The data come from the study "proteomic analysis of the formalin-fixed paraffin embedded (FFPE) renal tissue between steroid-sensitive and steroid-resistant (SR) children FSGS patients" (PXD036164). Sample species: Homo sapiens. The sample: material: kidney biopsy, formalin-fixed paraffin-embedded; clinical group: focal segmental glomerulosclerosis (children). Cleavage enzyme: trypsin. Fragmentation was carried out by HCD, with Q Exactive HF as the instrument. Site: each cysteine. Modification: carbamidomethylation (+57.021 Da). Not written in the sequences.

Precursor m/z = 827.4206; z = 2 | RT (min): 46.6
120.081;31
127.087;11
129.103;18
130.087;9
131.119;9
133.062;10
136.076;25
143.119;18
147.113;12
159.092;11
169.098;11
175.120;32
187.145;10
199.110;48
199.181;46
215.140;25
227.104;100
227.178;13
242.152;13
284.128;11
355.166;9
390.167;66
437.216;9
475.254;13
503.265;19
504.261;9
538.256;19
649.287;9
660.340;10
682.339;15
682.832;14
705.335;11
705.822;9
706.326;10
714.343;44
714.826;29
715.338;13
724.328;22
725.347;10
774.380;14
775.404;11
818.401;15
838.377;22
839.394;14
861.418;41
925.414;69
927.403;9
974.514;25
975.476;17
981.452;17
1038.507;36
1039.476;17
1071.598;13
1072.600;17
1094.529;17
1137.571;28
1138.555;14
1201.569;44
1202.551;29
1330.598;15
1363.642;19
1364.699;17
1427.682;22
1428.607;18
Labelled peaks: y7 at 925.414; PEY internal at 390.167; a2 at 199.181; y11^2+ at 714.343; y9 at 1201.569; y7-CH4SO at 861.418; y8 at 1038.507; y9-CH4SO at 1137.571; imm Y at 136.076; y6 at 838.377; y5 at 724.328; y4 at 538.256; y1-H2O at 129.103; y10 at 1330.598; parent-H2O^2+ at 818.401; y6-CH4SO at 774.380; b2 at 227.178; y1 at 147.113; y11-H2O^2+ at 705.335; imm W at 159.092; y5-H2O at 706.326; y5-CH4SO at 660.340; y1-NH3 at 130.087; y11-NH3^2+ at 705.822
Top hit: ILPEYLSNWTM(ox)E(me)K
P(correct): 90%
Modified residues: oxidation on M11 and methylation on E12
Calculated mass: 1652.8120 Da
Precursor error: +8.9 ppm
Explained intensity: 45%
Bonds covered: 9 of 12
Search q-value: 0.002
Protein: Apoptosis-inducing factor 1, mitochondrial (AIFM1, O95831)
Location: 343-355